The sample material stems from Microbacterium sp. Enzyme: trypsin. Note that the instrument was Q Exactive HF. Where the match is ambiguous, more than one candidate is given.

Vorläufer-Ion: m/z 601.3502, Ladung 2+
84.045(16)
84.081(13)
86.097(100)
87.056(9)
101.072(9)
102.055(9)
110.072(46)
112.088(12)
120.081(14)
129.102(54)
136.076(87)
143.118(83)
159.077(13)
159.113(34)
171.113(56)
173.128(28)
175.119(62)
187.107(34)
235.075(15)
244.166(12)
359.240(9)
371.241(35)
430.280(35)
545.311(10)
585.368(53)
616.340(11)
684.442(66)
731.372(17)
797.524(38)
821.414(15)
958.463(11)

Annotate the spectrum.
86.097 (Imm-L/I), 112.088 (Imm-R-NH3), 143.118 (a2), 159.077 (internal AS), 171.113 (b2), 175.119 (y1), 235.075 (internal SM(ox)), 371.241 (y3), 585.368 (y5), 684.442 (y6), 797.524 (y7)

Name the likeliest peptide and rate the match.
  VASM(ox)IVTLPVR [99%]

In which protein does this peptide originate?
Site-2 protease family protein (NMQ05_10645, A0ACD4B264, Microbacterium maritypicum), residues 294 to 304 (not unique: other genes encoding it, 3).

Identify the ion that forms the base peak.
mz=86.097; ion=Imm-L/I; description=the immonium ion of leucine or isoleucine